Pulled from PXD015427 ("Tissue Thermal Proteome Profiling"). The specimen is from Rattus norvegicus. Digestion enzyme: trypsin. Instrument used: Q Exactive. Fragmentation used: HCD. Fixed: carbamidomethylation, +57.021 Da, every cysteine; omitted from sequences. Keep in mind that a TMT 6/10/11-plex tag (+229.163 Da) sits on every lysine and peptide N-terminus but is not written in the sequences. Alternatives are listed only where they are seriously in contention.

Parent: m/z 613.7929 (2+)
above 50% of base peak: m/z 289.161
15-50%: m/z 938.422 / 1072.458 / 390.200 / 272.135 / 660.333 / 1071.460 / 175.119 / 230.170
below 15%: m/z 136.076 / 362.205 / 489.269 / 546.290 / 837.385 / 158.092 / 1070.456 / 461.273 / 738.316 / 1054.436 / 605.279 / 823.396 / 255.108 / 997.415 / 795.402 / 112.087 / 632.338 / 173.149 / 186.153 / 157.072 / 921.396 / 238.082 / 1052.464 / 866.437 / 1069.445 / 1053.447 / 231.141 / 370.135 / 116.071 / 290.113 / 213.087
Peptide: CVGNYDNR
Reliability: high, 99%
Modifications: only the fixed ones
Chemical formula: C47[13C]4H80N15[15N]O17S
Precursor error: -0.0 ppm
Explained intensity: 76%
Bond coverage: 7 of 7
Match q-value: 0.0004
Protein match: cAMP-dependent protein kinase type II-beta regulatory subunit (Prkar2b, P12369)
Protein positions: 209-216
Species: Rattus norvegicus
What each peak is:
y_1	175.12
y_2	289.16
y_6	738.32
y_7	837.39
b_1	390.20
b_2	489.27
b_3	546.29
b_4	660.33
b_5	823.40
b_6	938.42
b_7	1052.46
y_1-NH3	158.09
y_2-NH3	272.14
b_6-NH3	921.40
a_1	362.21
a_2	461.27
a_4	632.34
a_5	795.40
precursor-NH3++	605.28
Imm-R-NH3	112.09
Imm-Y	136.08
intact tag	230.17